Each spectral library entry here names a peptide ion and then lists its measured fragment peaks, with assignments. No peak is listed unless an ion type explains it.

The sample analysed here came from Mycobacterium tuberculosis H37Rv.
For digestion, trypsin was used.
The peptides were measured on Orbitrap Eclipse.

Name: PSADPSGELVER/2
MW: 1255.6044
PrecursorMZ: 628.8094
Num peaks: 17
157.10 92 a2
167.08 48 b2-H2O
175.12 84 y1
185.09 119 b2
238.12 77 b3-H2O
256.13 59 b3
274.10 32 int. SAD
371.16 408 b4
443.74 102 y8^2
516.32 67 y4
702.38 56 y6
789.41 87 y7
868.46 26 y8-H2O
886.46 999 y8
1001.49 125 y9
1072.53 156 y10
1159.56 224 y11
Match confidence: 0.99

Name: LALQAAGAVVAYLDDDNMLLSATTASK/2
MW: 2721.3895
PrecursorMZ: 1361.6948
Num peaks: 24
129.10 176 y1-H2O
157.13 295 a2
185.13 446 b2
200.10 320 int. AAG
234.14 426 y2
271.14 525 int. QAA
298.21 222 b3
299.17 183 int. AGAV
305.18 182 y3
313.19 999 int. ALQ
327.20 195 int. GAVV
384.23 722 int. ALQA
406.23 350 y4
426.27 299 b4
497.31 409 b5
507.28 343 y5
568.35 278 b6
578.31 367 y6
665.35 908 y7
696.41 390 b8
778.43 606 y8
795.48 233 b9
891.52 232 y9
1366.67 164 y13
Match confidence: 0.90